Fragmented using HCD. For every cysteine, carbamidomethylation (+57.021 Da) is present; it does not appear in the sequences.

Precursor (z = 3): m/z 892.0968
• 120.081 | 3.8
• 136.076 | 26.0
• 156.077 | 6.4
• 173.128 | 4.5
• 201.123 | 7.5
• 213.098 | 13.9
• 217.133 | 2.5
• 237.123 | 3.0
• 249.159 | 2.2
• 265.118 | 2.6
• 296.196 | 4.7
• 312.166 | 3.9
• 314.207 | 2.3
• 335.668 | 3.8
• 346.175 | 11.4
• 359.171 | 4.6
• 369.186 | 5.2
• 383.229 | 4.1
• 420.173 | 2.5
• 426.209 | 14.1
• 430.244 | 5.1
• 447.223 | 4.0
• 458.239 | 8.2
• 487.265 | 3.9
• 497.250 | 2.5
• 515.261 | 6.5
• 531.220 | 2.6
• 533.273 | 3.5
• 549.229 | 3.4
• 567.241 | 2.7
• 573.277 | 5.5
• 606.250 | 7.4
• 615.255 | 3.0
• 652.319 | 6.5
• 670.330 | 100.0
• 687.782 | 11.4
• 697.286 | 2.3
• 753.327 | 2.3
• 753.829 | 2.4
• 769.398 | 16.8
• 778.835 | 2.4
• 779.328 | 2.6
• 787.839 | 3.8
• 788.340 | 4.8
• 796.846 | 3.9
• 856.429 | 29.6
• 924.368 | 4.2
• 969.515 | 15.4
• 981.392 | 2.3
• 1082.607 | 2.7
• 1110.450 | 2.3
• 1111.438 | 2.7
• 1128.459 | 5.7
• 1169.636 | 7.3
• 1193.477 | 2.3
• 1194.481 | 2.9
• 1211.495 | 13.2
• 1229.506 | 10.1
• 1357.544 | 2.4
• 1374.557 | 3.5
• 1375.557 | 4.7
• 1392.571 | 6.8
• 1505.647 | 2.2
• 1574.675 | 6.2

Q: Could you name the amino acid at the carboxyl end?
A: Histidine, H.

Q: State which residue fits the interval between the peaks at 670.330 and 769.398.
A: A gap of 99.068 fits valine (V), residue mass 99.068.

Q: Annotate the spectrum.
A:
  156.08 y1 +H
  213.10 y2 +G
  312.17 y3 +V
  369.19 y4 +G
  426.21 y5 +G
  573.28 y6 +F
  670.33 y7 +P
  335.67 y7²⁺
  769.40 y8 +V
  856.43 y9 +S
  969.52 y10 +L
  1082.61 y11 +L
  1169.64 y12 +S
  420.17 b5
  567.24 b6 +F
  924.37 b10
  981.39 b11 +G
  1128.46 b12 +F
  1229.51 b13 +T
  1392.57 b14 +Y
  1505.65 b15 +I
  549.23 b6-H2O
  606.25 b7-H2O
  1110.45 b12-H2O
  1111.44 b12-NH3
  1211.50 b13-H2O
  1374.56 b14-H2O
  1574.68 b16-H2O
  173.13 int. IS-CO
  201.12 int. IS
  237.12 int. TY-CO
  265.12 int. TY
  296.20 int. ISL-H2O
  314.21 int. ISL
  359.17 int. PFGG
  458.24 int. PFGGV
  515.26 int. PFGGVG
  120.08 F immonium
  136.08 Y immonium
  1375.56 b14-H2O 13C

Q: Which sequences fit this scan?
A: TSSGSFGGNEGFTYISLLSVPFGGVGH [0.99]

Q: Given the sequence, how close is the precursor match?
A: Error -0.9 ppm vs. calculated m/z 892.0976.